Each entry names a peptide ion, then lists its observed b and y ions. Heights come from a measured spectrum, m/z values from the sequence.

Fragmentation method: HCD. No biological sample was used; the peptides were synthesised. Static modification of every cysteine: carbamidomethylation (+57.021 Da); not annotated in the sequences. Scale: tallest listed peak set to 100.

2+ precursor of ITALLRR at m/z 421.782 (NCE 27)
175.12	99	y1
215.14	43	b2
279.20	8	y4 2+
286.18	14	b3
314.72	38	y5 2+
331.22	8	y2
365.24	100	y6 2+
399.26	11	b4
444.30	17	y3
557.39	18	y4
628.43	57	y5
668.45	53	b6
729.47	43	y6

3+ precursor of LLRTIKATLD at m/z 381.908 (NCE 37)
134.04	100	y1
227.18	7	b2
242.67	1	b4 2+
247.13	8	y2
363.26	4	b6 2+
383.28	21	b3
398.77	11	b7 2+
449.30	12	b8 2+
484.32	30	b4
515.82	2	y9 2+
547.31	2	y5
597.41	27	b5
725.50	26	b6
796.54	5	b7
897.59	2	b8

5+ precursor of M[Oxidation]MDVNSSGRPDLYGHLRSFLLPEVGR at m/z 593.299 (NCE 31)
175.12	4	y1
232.14	5	y2
279.08	9	b2
279.16	68	y5 2+
331.21	21	y3
335.70	2	y6 2+
394.11	9	b3
460.25	22	y4
493.18	4	b4
557.30	100	y5
603.75	2	b11 2+
643.88	2	y11 2+
670.39	3	y6
712.41	2	y12 2+
727.34	17	b19 3+
740.92	3	y13 2+
757.08	5	y20 3+
765.03	22	b20 3+
786.09	8	y21 3+
802.73	3	b21 3+
824.10	15	y22 3+
1090.50	2	b19 2+
1147.05	3	b20 2+

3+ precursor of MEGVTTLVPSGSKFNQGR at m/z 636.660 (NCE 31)
175.12	5	y1
261.09	31	b2
318.11	29	b3
360.20	1	y3
417.18	5	b4
447.23	1	y8 2+
474.24	2	y4
490.75	2	y9 2+
539.28	80	y10 2+
588.81	20	y11 2+
621.31	7	y5
645.35	7	y12 2+
695.88	10	y13 2+
732.36	1	b7
746.40	26	y14 2+
749.41	3	y6
795.93	2	y15 2+
824.44	18	y16 2+
836.44	3	y7
867.43	1	b17 2+
888.97	7	y17 2+
893.46	3	y8
980.49	7	y9
1077.54	100	y10
1176.61	11	y11
1289.70	2	y12

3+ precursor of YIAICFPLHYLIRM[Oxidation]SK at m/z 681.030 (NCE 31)
147.11	10	y1
234.14	2	y2
277.15	50	b2
348.19	30	b3
381.18	2	y3
532.29	7	y8 2+
537.28	7	y4
588.83	3	y9 2+
637.36	35	y10 2+
650.37	7	y5
710.89	21	y11 2+
763.45	5	y6
768.37	3	b6
790.91	43	y12 2+
847.45	23	y13 2+
882.97	100	y14 2+
904.47	1	b14 2+
926.51	13	y7
939.51	4	y15 2+
978.51	2	b8
1063.57	7	y8
1115.57	2	b9
1176.66	3	y9
1273.71	16	y10
1420.78	2	y11

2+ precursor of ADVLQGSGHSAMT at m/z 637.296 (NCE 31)
120.07	9	y1
187.07	16	b2
251.11	14	y2
286.14	100	b3
399.22	20	b4
527.28	6	b5
546.23	7	y5
603.26	9	y6
690.29	10	y7
747.31	50	y8
865.42	4	b9
875.37	13	y9
952.45	7	b10
988.45	25	y10
1023.49	14	b11
1154.53	6	b12

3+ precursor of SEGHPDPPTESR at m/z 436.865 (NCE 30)
175.12	7	y1
217.08	20	b2
262.15	39	y2
295.15	20	y5 2+
312.12	25	b6 2+
343.68	65	y6 2+
360.65	9	b7 2+
391.19	23	y3
409.18	4	b8 2+
411.16	34	b4
449.72	5	y8 2+
492.24	58	y4
508.22	3	b5
546.76	7	y10 2+
589.29	87	y5
611.28	7	y11 2+
623.24	76	b6
686.35	100	y6
720.29	24	b7
801.37	3	y7
898.43	21	y8

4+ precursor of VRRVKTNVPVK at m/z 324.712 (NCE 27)
147.11	25	y1
172.12	12	y3 2+
206.64	1	b3 2+
246.18	17	y2
285.52	2	b7 3+
318.54	3	b8 3+
320.22	2	b5 2+
343.23	44	y3
350.89	3	b9 3+
370.75	4	b6 2+
427.77	100	b7 2+
477.30	16	b8 2+

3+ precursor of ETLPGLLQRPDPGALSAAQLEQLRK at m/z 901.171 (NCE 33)
147.11	11	y1
231.10	24	b2
498.26	9	b5
544.36	13	y4
572.33	15	y10 2+
673.40	19	y5
723.39	11	b14 2+
786.48	13	y6
914.54	13	y7
985.58	26	y8
1046.09	21	y19 2+
1056.62	23	y9
1131.14	27	y21 2+
1143.65	29	y10
1179.67	100	y22 2+
1481.84	52	y14
1693.92	10	y16

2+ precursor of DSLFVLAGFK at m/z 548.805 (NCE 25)
147.11	3	y1
203.07	15	b2
294.18	2	y2
316.15	21	b3
351.20	9	y3
391.23	3	y7 2+
422.24	12	y4
447.78	12	y8 2+
463.22	10	b4
491.29	1	y9 2+
535.32	29	y5
562.29	4	b5
634.39	59	y6
675.37	1	b6
746.41	1	b7
781.46	100	y7
803.43	1	b8
894.54	21	y8
950.50	1	b9
981.58	1	y9

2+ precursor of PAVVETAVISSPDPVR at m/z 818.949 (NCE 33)
169.10	91	b2
175.12	28	y1
268.17	100	b3
367.23	27	b4
371.24	96	y3
496.28	16	b5
583.32	17	y5
597.32	8	b6
668.36	18	b7
670.35	18	y6
757.38	40	y7
870.47	48	y8
969.54	38	y9
1040.57	27	y10
1141.62	42	y11
1270.66	31	y12
1369.73	32	y13

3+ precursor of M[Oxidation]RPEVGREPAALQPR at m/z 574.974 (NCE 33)
175.12	18	y1
272.17	6	y2
304.14	5	b2
376.72	9	y7 2+
400.23	5	y3
421.72	12	b7 2+
486.24	14	b8 2+
513.31	5	y4
530.24	10	b4
547.81	6	y10 2+
570.28	11	b10 2+
584.35	11	y5
597.34	32	y11 2+
605.80	7	b11 2+
655.39	5	y6
662.35	14	b12 2+
710.39	100	y13 2+
726.37	15	b13 2+
752.44	45	y7
881.48	12	y8

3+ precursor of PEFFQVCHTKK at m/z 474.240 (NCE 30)
147.11	41	y1
227.10	100	b2
257.16	5	y4 2+
275.21	19	y2
337.18	9	y5 2+
374.17	49	b3
376.26	31	y3
386.71	9	y6 2+
450.74	13	y7 2+
513.31	39	y4
521.24	27	b4
523.23	2	b8 2+
524.27	54	y8 2+
573.76	2	b9 2+
597.81	75	y9 2+
637.80	7	b10 2+
649.30	26	b5
662.33	54	y10 2+
673.35	80	y5
748.37	11	b6
772.41	61	y6
900.47	32	y7
908.40	2	b7
1047.54	23	y8